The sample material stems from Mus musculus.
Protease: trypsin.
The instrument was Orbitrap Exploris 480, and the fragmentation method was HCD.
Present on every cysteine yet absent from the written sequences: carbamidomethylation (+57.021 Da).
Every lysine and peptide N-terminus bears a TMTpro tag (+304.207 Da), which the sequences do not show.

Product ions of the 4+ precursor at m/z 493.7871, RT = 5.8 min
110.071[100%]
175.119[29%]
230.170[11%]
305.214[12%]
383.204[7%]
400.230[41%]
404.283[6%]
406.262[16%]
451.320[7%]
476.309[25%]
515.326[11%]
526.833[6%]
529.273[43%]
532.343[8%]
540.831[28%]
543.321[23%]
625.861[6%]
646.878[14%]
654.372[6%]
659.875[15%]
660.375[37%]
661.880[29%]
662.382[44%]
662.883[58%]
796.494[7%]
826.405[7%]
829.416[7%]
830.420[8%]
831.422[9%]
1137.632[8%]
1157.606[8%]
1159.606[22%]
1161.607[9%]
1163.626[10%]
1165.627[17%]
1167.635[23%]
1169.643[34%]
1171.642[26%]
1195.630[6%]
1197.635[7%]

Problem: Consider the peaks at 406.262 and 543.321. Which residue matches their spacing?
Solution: With a residue mass of 137.059, histidine (H) matches the gap of 137.059.

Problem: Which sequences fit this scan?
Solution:
#1 THHNDTELIRK [98%]

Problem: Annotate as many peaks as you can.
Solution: y1+ (451.320), y6++ (532.343), y8++ (646.878), b1+ (406.262), b2+ (543.321), a2+ (515.326), imm H (110.071), intact tag (305.214)

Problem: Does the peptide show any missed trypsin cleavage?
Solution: The count is 1, after R10.